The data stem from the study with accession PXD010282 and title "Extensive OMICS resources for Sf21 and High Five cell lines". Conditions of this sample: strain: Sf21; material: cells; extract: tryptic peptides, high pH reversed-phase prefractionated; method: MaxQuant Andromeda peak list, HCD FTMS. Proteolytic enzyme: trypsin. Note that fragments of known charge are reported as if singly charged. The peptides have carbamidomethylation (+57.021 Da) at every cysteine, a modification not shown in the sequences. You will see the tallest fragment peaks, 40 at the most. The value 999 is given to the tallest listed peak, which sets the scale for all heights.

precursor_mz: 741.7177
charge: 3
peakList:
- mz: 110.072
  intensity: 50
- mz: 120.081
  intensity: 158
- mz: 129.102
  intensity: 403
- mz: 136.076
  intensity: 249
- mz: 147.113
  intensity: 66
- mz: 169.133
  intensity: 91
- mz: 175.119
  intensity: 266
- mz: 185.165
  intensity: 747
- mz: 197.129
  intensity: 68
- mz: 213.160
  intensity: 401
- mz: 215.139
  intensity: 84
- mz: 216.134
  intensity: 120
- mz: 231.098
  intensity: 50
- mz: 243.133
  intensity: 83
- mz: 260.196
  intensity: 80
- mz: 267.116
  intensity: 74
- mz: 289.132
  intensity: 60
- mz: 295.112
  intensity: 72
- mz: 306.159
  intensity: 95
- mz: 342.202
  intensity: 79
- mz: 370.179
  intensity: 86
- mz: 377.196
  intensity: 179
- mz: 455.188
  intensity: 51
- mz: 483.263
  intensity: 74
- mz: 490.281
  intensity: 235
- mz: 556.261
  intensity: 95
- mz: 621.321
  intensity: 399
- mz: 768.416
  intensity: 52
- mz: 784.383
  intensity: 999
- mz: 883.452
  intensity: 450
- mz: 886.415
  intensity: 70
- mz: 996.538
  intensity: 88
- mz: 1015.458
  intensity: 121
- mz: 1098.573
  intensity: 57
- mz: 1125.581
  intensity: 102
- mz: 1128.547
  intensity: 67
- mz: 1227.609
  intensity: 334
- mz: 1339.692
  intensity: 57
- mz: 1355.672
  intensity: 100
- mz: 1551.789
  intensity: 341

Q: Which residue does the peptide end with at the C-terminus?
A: Arginine, written R.

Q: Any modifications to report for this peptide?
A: Modifications to report: none.

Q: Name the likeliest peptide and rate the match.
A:
  VLEDSKPVTEELVYMLAMR: 0.99

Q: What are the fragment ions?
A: imm(Y) at 136.08 | internal PV-CO at 169.13 | y1+ at 175.12 | a2+ at 185.17 | internal PV at 197.13 | b2+ at 213.16 | internal LE-CO at 215.14 | internal SK at 216.13 | internal TE at 231.10 | internal LE at 243.13 | internal YM-CO at 267.12 | y2-NH3+ at 289.13 | internal YM at 295.11 | y2+ at 306.16 | b3+ at 342.20 | y3+ at 377.20 | y4+ at 490.28 | internal PVTEE at 556.26 | y5+ at 621.32 | y6+ at 784.38 | y7+ at 883.45 | y8+ at 996.54 | b10+ at 1098.57 | y9+ at 1125.58 | b11+ at 1227.61 | y11+ at 1355.67 | y13+ at 1551.79

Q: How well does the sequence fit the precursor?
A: The theoretical m/z is 741.7182, which gives an error of -0.6 ppm.

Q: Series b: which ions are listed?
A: b2, b3, b10 and b11.

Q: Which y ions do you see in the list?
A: y1, y2, y3, y4, y5, y6, y7, y8, y9, y11 and y13.

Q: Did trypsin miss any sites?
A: None.